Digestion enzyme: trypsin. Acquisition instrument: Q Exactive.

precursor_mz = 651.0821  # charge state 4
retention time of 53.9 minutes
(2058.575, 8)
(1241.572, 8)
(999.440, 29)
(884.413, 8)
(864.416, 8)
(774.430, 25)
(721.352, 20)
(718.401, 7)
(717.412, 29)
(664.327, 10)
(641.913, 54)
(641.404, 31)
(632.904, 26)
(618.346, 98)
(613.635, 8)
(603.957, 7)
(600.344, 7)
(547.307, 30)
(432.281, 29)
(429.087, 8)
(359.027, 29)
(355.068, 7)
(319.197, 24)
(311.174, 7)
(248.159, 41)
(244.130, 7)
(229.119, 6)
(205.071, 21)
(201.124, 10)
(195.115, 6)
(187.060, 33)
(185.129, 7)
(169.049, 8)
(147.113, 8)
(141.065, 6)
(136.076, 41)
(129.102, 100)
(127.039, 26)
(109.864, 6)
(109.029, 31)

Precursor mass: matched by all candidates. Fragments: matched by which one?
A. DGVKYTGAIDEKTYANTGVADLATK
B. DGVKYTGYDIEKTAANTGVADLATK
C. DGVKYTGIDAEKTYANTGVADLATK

B fits best.

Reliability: confident, 99%
Fragment annotation: 147.11 [y1]; 248.16 [y2]; 319.20 [y3]; 432.28 [y4]; 547.31 [y5]; 618.35 [y6]; 717.41 [y7]; 774.43 [y8]; 664.33 [b6]; 721.35 [b7]; 884.41 [b8]; 999.44 [b9]; 1241.57 [b11]; 129.10 [y1-H2O]; 244.13 [a3]; 185.13 [LA internal]; 201.12 [DI-CO internal]; 229.12 [DI internal]; 136.08 [immonium Y]